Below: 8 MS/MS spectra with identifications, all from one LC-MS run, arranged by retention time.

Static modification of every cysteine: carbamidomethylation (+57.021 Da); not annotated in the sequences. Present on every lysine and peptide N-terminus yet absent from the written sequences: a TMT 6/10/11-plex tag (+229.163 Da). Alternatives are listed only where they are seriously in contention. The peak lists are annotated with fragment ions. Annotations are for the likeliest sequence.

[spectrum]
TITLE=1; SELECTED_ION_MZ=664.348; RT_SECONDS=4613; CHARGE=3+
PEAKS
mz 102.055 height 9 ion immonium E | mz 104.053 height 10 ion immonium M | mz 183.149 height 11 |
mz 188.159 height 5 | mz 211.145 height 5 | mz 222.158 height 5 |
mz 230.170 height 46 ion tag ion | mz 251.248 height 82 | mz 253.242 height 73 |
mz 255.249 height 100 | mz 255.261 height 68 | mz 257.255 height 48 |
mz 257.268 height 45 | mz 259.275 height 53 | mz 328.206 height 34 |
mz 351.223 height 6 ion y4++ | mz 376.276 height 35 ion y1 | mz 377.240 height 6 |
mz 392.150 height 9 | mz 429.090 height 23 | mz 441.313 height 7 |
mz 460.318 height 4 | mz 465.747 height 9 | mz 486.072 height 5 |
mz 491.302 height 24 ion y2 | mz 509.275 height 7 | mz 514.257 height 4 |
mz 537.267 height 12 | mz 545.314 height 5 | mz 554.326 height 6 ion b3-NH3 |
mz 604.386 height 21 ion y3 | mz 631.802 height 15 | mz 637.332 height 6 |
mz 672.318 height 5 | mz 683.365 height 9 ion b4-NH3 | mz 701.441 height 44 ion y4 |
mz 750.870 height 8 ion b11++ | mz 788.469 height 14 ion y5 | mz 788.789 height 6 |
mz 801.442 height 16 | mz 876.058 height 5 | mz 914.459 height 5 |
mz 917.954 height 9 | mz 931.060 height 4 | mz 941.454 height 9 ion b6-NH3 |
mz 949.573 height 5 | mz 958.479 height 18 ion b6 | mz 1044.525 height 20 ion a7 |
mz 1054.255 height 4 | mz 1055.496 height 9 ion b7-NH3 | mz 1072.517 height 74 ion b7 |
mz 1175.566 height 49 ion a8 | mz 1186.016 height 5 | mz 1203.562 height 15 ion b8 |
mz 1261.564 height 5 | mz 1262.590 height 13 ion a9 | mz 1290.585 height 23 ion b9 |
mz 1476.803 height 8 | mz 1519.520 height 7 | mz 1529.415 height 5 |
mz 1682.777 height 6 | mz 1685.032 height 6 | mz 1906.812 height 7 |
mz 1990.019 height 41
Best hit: ANREEENMSPLDK
ID confidence: 99%
Other contenders: none close

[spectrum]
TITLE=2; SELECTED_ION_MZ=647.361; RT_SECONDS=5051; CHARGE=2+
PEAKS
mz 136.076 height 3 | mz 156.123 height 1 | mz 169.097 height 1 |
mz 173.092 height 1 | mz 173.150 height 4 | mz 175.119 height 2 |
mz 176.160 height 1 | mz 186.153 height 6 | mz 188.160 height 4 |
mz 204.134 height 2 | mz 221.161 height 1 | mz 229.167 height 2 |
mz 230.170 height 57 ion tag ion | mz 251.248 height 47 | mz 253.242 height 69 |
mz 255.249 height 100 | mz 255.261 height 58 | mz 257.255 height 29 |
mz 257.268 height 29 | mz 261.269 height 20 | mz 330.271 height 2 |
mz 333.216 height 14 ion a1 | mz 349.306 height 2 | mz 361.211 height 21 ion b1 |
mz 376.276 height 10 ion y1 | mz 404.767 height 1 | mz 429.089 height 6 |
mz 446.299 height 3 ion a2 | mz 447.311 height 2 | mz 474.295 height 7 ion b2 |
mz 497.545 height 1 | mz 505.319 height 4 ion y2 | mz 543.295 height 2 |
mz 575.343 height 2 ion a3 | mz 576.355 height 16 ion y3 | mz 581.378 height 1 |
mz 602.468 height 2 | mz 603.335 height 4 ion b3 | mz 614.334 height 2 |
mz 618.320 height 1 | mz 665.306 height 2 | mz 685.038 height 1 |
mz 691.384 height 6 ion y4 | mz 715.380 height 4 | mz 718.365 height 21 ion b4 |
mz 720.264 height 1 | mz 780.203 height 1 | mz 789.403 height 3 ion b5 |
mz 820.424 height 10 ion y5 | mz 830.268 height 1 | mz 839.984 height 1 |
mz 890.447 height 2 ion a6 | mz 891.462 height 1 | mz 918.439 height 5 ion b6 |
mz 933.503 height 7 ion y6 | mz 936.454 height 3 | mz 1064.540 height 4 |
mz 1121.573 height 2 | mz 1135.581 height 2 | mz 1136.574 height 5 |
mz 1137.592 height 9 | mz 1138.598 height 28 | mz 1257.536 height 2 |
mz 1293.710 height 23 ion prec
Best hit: MIEDAEK
ID confidence: 98%
Other contenders: none close

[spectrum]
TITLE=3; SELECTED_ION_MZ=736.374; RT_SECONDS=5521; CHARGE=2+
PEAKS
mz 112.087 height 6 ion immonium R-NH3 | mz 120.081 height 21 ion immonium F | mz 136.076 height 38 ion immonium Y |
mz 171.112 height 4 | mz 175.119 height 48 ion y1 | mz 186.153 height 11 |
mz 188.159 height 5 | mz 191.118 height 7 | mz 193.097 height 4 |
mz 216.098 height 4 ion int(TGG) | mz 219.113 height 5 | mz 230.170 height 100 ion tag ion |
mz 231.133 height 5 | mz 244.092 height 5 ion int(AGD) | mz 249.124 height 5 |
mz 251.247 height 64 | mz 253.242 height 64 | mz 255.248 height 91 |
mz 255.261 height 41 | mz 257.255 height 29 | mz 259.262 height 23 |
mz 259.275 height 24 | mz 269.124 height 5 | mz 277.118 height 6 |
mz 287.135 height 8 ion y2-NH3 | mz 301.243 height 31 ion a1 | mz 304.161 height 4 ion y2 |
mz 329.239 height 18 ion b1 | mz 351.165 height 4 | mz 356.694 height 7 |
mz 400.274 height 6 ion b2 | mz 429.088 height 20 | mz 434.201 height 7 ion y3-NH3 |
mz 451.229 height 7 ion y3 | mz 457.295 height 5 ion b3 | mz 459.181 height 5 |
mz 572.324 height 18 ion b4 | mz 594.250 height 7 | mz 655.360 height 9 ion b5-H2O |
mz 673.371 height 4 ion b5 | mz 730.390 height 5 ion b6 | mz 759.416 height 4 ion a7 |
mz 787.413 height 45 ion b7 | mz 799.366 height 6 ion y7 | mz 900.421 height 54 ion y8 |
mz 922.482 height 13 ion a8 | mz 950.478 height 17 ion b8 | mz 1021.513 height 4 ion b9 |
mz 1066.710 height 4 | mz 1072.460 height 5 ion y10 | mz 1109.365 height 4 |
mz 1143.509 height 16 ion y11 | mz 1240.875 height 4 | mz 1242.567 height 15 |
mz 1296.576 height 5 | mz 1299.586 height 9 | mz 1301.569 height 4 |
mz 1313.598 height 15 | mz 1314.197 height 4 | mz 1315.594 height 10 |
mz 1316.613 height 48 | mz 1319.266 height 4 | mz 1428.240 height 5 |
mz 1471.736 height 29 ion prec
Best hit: VAGDTGGYAFER
ID confidence: 99%
Other contenders: none close

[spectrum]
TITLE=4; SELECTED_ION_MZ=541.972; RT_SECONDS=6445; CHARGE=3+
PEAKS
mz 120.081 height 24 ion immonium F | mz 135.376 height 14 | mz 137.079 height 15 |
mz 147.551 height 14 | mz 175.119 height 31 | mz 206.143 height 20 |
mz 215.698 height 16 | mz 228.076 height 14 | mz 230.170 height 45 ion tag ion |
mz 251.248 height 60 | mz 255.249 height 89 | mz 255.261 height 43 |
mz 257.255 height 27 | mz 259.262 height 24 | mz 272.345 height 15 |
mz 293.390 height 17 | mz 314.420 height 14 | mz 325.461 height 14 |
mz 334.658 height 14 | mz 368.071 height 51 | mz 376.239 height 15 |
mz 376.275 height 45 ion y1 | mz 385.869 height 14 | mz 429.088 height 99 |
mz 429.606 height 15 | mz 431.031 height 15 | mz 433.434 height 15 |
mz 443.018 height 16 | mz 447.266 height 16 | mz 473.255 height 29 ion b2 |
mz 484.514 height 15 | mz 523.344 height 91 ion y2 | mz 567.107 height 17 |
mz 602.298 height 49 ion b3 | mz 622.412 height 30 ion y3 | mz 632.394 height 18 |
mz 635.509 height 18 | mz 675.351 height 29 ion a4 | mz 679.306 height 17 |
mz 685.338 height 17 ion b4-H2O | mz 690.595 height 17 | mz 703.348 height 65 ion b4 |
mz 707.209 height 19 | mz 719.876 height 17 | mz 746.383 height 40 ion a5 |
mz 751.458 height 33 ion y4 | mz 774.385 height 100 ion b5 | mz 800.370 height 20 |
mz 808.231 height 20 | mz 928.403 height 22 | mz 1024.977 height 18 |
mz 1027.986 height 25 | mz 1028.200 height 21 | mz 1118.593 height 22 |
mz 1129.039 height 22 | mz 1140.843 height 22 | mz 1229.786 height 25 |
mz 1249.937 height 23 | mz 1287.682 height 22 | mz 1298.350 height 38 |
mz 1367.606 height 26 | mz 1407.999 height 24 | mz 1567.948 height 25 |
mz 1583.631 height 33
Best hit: ENETAVEVFK
ID confidence: 99%
Other contenders: none close

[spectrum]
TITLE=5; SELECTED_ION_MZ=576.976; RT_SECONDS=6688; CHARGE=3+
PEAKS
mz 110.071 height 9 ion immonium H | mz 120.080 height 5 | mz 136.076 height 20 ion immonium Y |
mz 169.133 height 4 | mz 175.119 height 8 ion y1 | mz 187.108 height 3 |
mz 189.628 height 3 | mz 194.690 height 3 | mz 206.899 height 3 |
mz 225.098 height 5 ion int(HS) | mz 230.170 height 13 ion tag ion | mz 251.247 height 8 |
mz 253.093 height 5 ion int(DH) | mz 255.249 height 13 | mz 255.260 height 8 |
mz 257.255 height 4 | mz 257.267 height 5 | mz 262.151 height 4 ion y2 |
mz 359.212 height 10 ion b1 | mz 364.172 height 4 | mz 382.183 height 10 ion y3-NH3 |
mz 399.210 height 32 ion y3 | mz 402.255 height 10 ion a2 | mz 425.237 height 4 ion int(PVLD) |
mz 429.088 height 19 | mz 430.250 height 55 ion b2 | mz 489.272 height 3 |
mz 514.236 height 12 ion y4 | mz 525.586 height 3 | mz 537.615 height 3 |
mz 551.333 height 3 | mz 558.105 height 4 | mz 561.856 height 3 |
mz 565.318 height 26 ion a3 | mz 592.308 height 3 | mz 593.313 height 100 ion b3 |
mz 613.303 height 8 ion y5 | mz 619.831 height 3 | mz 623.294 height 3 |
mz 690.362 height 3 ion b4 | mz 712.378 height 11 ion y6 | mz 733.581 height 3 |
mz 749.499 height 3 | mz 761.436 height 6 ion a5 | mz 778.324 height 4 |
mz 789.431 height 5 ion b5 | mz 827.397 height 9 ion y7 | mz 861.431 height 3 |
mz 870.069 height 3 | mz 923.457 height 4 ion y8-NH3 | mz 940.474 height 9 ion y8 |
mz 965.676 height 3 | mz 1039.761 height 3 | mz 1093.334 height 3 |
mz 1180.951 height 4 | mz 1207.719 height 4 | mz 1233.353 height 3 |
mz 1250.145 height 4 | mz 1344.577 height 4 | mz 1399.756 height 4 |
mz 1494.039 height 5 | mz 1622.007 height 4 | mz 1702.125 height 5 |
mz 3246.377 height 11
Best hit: EAYPVLDVVDHSR
ID confidence: 99%
Other contenders: none close

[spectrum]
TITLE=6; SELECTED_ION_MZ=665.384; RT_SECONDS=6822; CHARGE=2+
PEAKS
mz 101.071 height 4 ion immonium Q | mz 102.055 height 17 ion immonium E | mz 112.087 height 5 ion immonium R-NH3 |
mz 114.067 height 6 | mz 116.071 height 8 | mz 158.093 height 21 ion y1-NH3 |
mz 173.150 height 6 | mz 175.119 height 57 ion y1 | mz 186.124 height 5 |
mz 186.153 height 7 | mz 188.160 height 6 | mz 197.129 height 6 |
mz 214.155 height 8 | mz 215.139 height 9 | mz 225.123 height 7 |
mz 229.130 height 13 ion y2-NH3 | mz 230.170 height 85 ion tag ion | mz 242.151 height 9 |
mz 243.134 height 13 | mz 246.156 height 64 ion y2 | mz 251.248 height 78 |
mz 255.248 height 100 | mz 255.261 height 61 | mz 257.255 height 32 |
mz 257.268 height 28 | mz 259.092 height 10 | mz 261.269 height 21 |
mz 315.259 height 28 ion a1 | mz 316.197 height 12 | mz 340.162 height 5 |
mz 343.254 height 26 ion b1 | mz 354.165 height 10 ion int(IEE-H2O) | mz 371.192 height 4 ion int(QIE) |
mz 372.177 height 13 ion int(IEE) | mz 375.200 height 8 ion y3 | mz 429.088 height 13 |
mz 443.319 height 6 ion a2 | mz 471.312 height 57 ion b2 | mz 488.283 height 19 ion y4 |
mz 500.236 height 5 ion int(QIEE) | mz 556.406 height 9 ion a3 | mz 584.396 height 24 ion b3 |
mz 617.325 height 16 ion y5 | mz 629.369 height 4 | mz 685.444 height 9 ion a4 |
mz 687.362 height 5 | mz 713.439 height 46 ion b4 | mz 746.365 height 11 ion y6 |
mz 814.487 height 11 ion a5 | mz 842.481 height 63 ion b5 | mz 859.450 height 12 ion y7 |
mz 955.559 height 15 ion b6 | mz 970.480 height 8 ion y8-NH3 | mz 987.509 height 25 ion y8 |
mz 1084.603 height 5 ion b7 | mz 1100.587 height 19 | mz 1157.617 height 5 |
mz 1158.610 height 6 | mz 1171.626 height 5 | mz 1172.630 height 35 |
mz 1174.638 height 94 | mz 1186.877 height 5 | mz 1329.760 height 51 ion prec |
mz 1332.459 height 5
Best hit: LQIEELEAR
ID confidence: 99%
Other contenders: none close

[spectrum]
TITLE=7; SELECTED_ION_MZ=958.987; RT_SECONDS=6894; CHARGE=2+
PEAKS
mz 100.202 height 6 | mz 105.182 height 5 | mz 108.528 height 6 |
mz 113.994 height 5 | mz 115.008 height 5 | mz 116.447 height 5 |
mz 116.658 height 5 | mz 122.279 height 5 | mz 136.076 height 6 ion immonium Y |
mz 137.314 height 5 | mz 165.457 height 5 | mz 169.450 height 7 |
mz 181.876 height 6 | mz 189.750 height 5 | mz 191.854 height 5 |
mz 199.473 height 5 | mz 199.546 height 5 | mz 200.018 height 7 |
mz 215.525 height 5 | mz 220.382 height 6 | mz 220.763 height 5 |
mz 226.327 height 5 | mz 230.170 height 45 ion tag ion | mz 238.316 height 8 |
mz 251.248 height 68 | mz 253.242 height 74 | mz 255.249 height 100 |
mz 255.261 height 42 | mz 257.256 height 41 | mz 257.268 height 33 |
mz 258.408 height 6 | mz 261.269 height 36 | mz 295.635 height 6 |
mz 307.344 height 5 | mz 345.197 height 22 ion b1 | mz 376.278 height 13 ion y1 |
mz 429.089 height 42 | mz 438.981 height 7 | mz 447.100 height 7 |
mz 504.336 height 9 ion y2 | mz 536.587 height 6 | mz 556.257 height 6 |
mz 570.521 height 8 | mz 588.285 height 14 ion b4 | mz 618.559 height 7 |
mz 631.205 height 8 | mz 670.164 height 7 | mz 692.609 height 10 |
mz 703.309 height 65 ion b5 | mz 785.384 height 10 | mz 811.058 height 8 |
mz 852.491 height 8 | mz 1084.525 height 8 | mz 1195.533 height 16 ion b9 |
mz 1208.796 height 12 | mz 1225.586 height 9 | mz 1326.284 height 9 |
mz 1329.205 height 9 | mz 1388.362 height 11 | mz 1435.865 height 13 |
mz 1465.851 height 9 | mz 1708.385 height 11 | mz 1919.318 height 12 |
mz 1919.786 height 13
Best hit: DAGDDVTYEFAQK
ID confidence: 90%
Other contenders: none close

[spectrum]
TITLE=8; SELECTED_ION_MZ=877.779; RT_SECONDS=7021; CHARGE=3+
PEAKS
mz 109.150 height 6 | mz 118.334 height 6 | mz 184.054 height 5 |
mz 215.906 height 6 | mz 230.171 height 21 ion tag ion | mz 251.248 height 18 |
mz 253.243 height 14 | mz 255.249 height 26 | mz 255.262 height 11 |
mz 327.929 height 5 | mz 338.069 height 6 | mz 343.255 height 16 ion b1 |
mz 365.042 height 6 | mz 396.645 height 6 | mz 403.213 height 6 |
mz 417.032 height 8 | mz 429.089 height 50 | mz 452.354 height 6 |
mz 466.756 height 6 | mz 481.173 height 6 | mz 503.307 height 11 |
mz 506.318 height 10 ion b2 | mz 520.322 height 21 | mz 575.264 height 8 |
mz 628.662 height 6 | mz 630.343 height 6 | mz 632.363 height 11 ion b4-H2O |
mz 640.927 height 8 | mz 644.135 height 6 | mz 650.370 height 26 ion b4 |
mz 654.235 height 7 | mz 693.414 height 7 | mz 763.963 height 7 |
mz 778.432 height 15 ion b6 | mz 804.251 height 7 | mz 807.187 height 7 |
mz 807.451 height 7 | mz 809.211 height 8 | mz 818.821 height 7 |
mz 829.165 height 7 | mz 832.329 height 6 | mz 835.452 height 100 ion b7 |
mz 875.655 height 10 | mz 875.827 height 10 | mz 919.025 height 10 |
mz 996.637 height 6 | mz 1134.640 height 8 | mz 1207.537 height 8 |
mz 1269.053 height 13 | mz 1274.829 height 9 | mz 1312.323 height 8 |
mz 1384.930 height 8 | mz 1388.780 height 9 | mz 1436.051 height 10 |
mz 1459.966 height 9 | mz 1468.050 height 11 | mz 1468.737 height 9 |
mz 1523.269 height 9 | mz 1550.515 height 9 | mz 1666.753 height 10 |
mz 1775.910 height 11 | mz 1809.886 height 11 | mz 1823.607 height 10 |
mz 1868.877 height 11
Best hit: LYGSAGGPPPEGAEEQEKDEL
ID confidence: 90%
Other contenders: none close

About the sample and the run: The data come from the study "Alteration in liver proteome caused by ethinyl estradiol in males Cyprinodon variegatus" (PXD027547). Derived from Cyprinodon variegatus. The sample: run type: fraction series; material: liver; sex: male; TMT mix: 5 ethinyl estradiol 100 ng/L pools and 5 solvent control (DMSO) pools; time: 7 days exposure. Protein cleavage by trypsin. Spectra from LTQ Orbitrap Elite.